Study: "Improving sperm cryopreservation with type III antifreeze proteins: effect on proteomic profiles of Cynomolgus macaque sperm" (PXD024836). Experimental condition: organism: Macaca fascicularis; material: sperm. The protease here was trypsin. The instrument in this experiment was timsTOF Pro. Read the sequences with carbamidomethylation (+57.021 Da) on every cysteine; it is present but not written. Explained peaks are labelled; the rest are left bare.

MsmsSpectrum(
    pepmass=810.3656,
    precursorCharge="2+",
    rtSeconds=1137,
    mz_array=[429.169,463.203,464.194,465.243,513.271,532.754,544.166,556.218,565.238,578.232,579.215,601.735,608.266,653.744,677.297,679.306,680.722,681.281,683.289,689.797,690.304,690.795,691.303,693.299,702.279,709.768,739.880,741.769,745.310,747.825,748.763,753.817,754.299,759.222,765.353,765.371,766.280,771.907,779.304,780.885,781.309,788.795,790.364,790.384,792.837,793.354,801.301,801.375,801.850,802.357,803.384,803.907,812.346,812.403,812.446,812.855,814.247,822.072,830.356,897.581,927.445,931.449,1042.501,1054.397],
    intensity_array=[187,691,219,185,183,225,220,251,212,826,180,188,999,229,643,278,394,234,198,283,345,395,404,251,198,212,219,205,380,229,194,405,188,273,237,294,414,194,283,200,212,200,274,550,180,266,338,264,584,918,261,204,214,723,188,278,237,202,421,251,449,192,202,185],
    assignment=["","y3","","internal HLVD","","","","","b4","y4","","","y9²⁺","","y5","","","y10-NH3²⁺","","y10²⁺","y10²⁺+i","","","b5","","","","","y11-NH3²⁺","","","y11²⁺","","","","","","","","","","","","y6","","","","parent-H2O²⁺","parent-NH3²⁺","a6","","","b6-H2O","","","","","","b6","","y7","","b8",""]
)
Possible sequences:
1. IQYCQHLVDQCR	99%
Modified residues: only the fixed ones
Formula: C67H106N22O21S2
Calculated monoisotopic mass: 1618.7344 Da
Backbone bonds with an ion: 9 of 11
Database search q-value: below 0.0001
Observed mass: 1618.717 Da
Specificity: one end was not made by the enzyme
Order not shown by the fragments: Q10-R12